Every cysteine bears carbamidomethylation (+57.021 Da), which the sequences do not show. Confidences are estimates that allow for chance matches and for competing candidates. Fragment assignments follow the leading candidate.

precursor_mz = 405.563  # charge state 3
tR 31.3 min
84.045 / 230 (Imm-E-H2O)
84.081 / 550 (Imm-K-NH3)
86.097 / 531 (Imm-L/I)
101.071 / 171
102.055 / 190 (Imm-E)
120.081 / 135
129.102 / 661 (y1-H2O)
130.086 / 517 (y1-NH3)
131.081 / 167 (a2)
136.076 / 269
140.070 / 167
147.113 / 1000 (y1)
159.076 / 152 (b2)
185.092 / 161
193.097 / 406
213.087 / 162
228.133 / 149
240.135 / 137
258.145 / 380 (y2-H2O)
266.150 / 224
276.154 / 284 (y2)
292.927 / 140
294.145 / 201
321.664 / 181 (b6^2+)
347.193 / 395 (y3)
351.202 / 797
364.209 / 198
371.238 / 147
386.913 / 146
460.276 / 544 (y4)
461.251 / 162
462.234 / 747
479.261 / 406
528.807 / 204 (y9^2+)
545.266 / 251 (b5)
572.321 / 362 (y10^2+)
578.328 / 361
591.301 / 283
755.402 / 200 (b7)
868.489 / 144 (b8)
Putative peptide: ASERTPILAEK (0.99)
Modified residues: none
Chemical formula: C52H91N15O18
Explained intensity: 55%
Bonds covered: 8 of 10
Protein match: Malonate-semialdehyde dehydrogenase (iolA, A0ABN3Z6U2)
Location: 179-189
Organism: Bacillus atrophaeus
Order not shown by the fragments: E3-T5

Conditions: The sample was sourced from Bacillus atrophaeus ATCC 9372. Peptides were generated by digestion with trypsin. Which instrument? Q Exactive HF.